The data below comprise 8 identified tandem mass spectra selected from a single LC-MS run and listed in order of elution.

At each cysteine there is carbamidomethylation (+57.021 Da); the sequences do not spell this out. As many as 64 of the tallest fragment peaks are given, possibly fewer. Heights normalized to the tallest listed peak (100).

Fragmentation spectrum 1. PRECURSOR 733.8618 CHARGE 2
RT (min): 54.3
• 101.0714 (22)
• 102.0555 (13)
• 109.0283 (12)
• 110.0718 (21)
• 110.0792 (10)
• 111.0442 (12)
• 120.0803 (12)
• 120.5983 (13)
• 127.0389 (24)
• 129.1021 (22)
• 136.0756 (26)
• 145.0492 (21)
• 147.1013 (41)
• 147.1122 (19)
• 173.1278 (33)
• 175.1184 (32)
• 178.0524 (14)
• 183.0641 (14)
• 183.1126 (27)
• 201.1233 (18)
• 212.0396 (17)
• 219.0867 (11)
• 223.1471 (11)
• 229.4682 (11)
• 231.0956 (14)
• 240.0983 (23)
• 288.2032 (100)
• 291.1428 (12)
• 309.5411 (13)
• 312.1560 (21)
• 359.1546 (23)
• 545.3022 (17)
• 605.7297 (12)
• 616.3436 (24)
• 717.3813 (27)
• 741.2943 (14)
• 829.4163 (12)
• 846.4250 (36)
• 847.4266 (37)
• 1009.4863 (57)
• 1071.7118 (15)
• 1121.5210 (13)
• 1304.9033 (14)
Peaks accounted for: 175.1184 [y1], 288.2032 [y2], 545.3022 [y5], 616.3436 [y6], 717.3813 [y7], 846.4250 [y8], 1009.4863 [y9], 201.1233 [b2], 829.4163 [y8-NH3], 183.1126 [b2-H2O], 312.1560 [b3-H2O], 173.1278 [a2], 231.0956 [internal-TE], 359.1546 [internal-TEQ], 101.0714 [Imm-Q], 102.0555 [Imm-E], 136.0756 [Imm-Y], 847.4266 [y8 M+1]
Ranking:
1. VTEQYETAAADLR - 99%
PTMs: none
Taxon: Chlamydomonas reinhardtii

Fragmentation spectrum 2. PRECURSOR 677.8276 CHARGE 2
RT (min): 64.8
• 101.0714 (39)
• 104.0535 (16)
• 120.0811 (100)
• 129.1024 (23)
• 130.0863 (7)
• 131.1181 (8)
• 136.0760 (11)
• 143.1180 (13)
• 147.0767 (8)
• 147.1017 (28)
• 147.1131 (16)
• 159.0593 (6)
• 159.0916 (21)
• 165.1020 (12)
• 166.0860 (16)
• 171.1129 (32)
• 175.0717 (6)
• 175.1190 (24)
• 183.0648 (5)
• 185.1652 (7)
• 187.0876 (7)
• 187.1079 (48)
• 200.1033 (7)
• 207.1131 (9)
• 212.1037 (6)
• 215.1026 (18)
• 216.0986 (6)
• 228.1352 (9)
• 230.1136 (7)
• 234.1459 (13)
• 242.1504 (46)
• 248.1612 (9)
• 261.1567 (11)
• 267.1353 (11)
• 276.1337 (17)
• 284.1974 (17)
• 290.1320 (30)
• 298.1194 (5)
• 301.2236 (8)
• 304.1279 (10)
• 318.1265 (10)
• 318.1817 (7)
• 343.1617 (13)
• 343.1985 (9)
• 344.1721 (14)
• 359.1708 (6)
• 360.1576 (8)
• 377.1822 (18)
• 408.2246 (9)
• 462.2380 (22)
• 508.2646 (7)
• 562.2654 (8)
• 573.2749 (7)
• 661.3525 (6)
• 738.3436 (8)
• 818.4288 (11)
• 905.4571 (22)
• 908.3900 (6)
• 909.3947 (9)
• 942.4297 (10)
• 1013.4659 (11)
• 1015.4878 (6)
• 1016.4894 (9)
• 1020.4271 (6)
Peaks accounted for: 147.1131 [y1], 248.1612 [y2], 818.4288 [y7], 905.4571 [y8], 175.0717 [b2], 129.1024 [y1-H2O], 130.0863 [y1-NH3], 343.1985 [y6-H2O++], 1016.4894 [y9-NH3], 304.1279 [b3-H2O], 147.0767 [a2], 101.0714 [Imm-Q], 120.0811 [Imm-F]
Ranking:
1. SSFQSDLDQVTK - 90%
PTMs: none
Taxon: Chlamydomonas reinhardtii
Probable co-eluting peptide: DVQAGFNTDFNK/2 at m/z 678.32, with 215.1026 [b2], 261.1567 [y2], 343.1617 [b3], 408.2246 [y3], 738.3436 [y6], 942.4297 [y8], 1013.4659 [y9]

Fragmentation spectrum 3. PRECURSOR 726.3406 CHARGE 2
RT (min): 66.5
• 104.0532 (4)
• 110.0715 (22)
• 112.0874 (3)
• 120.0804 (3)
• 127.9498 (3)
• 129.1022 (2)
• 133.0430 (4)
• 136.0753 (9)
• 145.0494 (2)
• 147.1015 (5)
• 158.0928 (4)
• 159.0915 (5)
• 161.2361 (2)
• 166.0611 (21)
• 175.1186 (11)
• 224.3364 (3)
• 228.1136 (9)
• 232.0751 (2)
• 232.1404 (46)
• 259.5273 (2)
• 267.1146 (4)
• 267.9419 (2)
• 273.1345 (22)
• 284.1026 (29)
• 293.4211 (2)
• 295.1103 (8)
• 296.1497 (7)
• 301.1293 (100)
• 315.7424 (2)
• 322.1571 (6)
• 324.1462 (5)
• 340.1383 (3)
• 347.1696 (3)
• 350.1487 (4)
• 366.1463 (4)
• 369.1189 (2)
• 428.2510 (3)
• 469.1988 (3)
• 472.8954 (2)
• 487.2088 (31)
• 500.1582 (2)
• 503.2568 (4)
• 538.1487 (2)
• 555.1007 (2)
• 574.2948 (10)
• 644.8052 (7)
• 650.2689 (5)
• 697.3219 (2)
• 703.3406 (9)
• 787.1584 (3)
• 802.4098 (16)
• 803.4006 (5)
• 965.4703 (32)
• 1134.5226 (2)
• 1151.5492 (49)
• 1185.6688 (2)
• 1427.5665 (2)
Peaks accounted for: 175.1186 [y1], 232.1404 [y2], 347.1696 [y3], 503.2568 [y5], 574.2948 [y6], 703.3406 [y7], 802.4098 [y8], 965.4703 [y9], 1151.5492 [y10], 644.8052 [y11++], 301.1293 [b2], 487.2088 [b3], 650.2689 [b4], 158.0928 [y1-NH3], 1134.5226 [y10-NH3], 469.1988 [b3-H2O], 273.1345 [a2], 296.1497 [internal-HW-CO], 322.1571 [internal-WY-CO], 324.1462 [internal-HW], 350.1487 [internal-WY], 110.0715 [Imm-H], 112.0874 [Imm-R-NH3], 136.0753 [Imm-Y], 159.0915 [Imm-W]
Ranking:
1. YHWYVEAGVDGR - 99%
PTMs: none

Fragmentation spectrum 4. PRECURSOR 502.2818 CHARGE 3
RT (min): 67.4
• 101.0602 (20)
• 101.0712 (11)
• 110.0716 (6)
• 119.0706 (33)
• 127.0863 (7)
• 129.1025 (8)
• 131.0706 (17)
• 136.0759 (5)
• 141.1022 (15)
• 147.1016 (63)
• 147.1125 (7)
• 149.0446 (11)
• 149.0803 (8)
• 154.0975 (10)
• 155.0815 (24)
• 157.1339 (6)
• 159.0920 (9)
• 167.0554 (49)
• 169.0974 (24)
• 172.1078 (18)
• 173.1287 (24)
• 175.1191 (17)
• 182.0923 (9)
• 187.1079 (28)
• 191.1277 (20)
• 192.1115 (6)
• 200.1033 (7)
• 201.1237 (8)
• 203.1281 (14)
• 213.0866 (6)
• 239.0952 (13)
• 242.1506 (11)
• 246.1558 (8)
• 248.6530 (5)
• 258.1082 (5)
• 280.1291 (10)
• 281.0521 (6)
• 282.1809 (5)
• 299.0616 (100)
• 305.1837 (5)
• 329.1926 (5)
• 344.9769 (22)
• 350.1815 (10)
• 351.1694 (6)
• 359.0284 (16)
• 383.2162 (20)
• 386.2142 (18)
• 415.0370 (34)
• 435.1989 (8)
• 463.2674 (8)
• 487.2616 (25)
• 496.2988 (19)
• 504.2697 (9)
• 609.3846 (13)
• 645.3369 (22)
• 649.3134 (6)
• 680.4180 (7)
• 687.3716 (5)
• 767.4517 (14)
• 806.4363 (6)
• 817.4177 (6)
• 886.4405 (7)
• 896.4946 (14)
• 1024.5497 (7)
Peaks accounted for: 175.1191 [y1], 246.1558 [y2], 383.2162 [y3], 192.1115 [y3++], 496.2988 [y4], 248.6530 [y4++], 609.3846 [y5], 680.4180 [y6], 767.4517 [y7], 896.4946 [y8], 1024.5497 [y9], 200.1033 [b2], 504.2697 [y9-NH3++], 182.0923 [b2-H2O], 280.1291 [b3-NH3], 350.1815 [b4-H2O], 351.1694 [b4-NH3], 463.2674 [b5-H2O], 101.0712 [a1], 172.1078 [a2], 282.1809 [internal-PAL], 110.0716 [Imm-H]
Ranking:
1. QAPALQESALLHAR - 99%
PTMs: none
Probable co-eluting peptide: DRYPLTASLTGPGR/3 at m/z 501.93, with 329.1926 [y3], 386.2142 [y4], 435.1989 [b3], 487.2616 [y5], 645.3369 [b5], 817.4177 [b7]

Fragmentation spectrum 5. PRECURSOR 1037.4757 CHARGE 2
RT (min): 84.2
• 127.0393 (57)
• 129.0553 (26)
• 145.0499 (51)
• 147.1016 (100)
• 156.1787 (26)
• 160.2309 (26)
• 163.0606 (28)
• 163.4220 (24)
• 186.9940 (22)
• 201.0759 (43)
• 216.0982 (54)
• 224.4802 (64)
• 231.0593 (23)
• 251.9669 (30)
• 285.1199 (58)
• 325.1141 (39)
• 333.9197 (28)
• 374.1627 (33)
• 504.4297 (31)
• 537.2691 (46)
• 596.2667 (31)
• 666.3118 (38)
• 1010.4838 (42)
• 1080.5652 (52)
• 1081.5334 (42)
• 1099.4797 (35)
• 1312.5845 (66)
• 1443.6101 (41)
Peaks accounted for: 537.2691 [y4], 666.3118 [y5], 1010.4838 [y9], 1081.5334 [y10], 216.0982 [b2], 374.1627 [b4], 285.1199 [b3-H2O]
Ranking:
1. NTSASGLMGSSATTAAEFNEK - 90%
PTMs: none
Taxon: Chlamydomonas reinhardtii

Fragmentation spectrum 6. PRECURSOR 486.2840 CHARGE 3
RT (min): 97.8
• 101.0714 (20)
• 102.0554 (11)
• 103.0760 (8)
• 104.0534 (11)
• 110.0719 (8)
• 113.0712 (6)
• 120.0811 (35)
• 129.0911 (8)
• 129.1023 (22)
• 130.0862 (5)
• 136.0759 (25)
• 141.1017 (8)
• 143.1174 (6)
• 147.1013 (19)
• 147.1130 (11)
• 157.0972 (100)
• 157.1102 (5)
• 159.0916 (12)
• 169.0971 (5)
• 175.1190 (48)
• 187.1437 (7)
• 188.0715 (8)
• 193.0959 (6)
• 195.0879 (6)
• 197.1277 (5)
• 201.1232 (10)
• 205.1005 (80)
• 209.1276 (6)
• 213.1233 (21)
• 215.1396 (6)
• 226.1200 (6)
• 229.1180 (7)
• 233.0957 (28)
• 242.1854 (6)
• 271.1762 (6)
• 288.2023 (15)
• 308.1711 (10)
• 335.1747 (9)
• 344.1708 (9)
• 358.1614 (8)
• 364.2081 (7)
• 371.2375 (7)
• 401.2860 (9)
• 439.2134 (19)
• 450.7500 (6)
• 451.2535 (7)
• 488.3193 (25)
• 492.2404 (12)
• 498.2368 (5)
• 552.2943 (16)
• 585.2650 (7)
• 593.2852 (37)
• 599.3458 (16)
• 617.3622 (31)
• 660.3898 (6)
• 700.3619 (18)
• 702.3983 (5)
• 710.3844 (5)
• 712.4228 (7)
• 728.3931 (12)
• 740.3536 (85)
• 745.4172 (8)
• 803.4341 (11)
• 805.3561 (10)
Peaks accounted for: 175.1190 [y1], 288.2023 [y2], 401.2860 [y3], 488.3193 [y4], 617.3622 [y5], 745.4172 [y6], 242.1854 [b2], 599.3458 [b5], 712.4228 [b6], 271.1762 [y2-NH3], 728.3931 [y6-NH3], 364.2081 [y6-H2O++], 101.0714 [Imm-Q], 102.0554 [Imm-E]
Ranking:
1. LKDLELQESLIR - 99%
PTMs: none
Taxon: Chlamydomonas reinhardtii
Probable co-eluting peptide: HGLMLVGYSYGMK/3 at m/z 485.91, with 147.1130 [y1], 195.0879 [b2], 308.1711 [b3], 335.1747 [y3], 439.2134 [b4], 498.2368 [y4], 552.2943 [b5], 585.2650 [y5], 805.3561 [y7]

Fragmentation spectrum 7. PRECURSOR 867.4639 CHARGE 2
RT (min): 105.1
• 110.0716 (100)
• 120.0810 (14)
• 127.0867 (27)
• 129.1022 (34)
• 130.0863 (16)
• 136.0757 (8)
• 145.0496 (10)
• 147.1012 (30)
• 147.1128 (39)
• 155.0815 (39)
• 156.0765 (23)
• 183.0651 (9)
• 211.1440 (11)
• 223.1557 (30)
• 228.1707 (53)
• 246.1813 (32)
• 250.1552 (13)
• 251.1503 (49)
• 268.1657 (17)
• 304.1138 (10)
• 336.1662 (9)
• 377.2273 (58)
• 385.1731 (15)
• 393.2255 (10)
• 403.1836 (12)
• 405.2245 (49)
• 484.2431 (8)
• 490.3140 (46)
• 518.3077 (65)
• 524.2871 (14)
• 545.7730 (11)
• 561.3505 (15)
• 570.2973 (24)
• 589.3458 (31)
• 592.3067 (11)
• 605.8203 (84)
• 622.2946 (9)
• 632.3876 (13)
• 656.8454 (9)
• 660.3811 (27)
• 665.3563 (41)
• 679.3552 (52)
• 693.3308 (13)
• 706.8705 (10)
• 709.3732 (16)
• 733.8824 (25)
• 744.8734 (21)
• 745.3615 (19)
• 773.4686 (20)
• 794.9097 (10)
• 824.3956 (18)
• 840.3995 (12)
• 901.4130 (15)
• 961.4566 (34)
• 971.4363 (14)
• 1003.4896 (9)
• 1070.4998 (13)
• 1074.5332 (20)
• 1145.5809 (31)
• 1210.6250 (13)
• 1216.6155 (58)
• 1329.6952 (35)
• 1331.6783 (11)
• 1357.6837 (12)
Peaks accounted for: 147.1128 [y1], 246.1813 [y2], 377.2273 [y3], 524.2871 [y4], 709.3732 [y6], 824.3956 [y7], 961.4566 [y8], 1074.5332 [y9], 1145.5809 [y10], 1216.6155 [y11], 1329.6952 [y12], 665.3563 [y12++], 733.8824 [y13++], 155.0815 [b2], 268.1657 [b3], 405.2245 [b4], 518.3077 [b5], 589.3458 [b6], 660.3811 [b7], 773.4686 [b8], 570.2973 [b11++], 1210.6250 [b12], 605.8203 [b12++], 679.3552 [b13++], 744.8734 [b14++], 129.1022 [y1-H2O], 130.0863 [y1-NH3], 228.1707 [y2-H2O], 656.8454 [y12-NH3++], 250.1552 [b3-H2O], 127.0867 [a2], 490.3140 [a5], 561.3505 [a6], 632.3876 [a7], 211.1440 [internal-PL], 223.1557 [internal-LH-CO], 251.1503 [internal-LH], 393.2255 [internal-HLAA], 110.0716 [Imm-H], 120.0810 [Imm-F]
Ranking:
1. GPLHLAALHDNAFMVK - 99%
PTMs: none
Taxon: Chlamydomonas reinhardtii

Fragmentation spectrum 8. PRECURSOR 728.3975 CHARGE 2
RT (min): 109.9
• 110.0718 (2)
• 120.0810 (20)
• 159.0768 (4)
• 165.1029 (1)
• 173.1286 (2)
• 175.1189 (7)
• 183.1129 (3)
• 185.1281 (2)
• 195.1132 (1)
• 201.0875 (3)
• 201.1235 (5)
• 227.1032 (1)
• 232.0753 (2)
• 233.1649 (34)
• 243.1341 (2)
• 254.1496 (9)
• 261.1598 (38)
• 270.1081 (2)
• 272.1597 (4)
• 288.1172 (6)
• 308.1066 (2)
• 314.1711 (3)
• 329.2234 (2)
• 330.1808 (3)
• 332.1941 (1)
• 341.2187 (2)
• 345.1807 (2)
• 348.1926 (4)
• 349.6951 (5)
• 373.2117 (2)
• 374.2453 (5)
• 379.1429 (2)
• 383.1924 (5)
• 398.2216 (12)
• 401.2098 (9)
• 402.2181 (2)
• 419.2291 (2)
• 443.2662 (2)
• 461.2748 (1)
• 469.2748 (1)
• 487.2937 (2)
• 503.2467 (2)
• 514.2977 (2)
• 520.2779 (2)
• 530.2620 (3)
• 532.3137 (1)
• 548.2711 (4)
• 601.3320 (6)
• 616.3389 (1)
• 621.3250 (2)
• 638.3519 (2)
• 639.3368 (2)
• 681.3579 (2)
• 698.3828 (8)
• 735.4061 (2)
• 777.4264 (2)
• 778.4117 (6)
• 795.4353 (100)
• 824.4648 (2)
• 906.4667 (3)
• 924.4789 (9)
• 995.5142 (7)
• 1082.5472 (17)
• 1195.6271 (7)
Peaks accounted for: 175.1189 [y1], 601.3320 [y5], 698.3828 [y6], 349.6951 [y6++], 795.4353 [y7], 398.2216 [y7++], 924.4789 [y8], 995.5142 [y9], 1082.5472 [y10], 1195.6271 [y11], 261.1598 [b2], 374.2453 [b3], 461.2748 [b4], 532.3137 [b5], 681.3579 [y6-NH3], 777.4264 [y7-H2O], 778.4117 [y7-NH3], 906.4667 [y8-H2O], 443.2662 [b4-H2O], 514.2977 [b5-H2O], 233.1649 [a2], 159.0768 [internal-SA], 173.1286 [internal-LS-CO], 183.1129 [internal-LS-H2O], 195.1132 [internal-PP], 201.0875 [internal-AE], 201.1235 [internal-LS], 227.1032 [internal-EP], 243.1341 [internal-LE], 254.1496 [internal-LSA-H2O], 270.1081 [internal-SAE-H2O], 272.1597 [internal-LSA], 288.1172 [internal-SAE], 330.1808 [internal-FLS-H2O], 348.1926 [internal-FLS], 419.2291 [internal-FLSA], 621.3250 [internal-PPPSLE], 120.0810 [Imm-F]
Ranking:
1. LFLSAEPPPSLER - 99%
PTMs: none

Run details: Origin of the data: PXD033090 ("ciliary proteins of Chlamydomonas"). Biological source: Chlamydomonas reinhardtii. The sample: strain: 21gr (CC-1690, mt+); genotype: wild type; material: cilia. Peptides were produced with trypsin as the protease. How were the spectra acquired? On Q Exactive HF, using HCD.